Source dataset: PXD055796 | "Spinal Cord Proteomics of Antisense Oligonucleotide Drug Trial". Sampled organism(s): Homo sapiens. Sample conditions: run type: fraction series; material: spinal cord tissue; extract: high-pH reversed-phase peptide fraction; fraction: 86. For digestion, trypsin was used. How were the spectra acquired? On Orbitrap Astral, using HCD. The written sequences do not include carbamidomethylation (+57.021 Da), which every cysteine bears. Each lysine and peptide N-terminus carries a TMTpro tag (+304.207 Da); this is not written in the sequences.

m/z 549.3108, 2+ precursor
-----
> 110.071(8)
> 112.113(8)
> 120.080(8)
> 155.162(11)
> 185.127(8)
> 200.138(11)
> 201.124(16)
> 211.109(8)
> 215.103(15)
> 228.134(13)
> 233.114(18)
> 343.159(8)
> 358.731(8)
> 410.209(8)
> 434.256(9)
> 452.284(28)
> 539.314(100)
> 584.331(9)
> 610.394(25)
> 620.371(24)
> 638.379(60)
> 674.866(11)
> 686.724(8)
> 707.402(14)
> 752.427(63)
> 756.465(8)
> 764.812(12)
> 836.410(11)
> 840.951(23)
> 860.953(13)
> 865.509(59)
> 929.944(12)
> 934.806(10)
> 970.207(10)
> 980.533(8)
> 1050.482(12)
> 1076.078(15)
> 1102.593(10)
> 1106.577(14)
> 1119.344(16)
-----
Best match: FSVNLDV
How sure: 98%
PTMs: only the fixed ones | Calculated monoisotopic mass: 1096.6089 Da | Explained intensity: 60% | Backbone bonds with an ion: 6 of 6 | Taxon: Homo sapiens | Termini: one end was not made by the enzyme | Order not fixed by the main ion series: none
Annotated peaks:
ion	m/z
immonium F	120.080
internal NL-CO	200.138
y2-H2O	215.103
internal NL	228.134
y2	233.114
internal NLD	343.159
b1	452.284
b2	539.314
a3	610.394
b3-H2O	620.371
b3	638.379
b4	752.427
b5	865.509
b6	980.533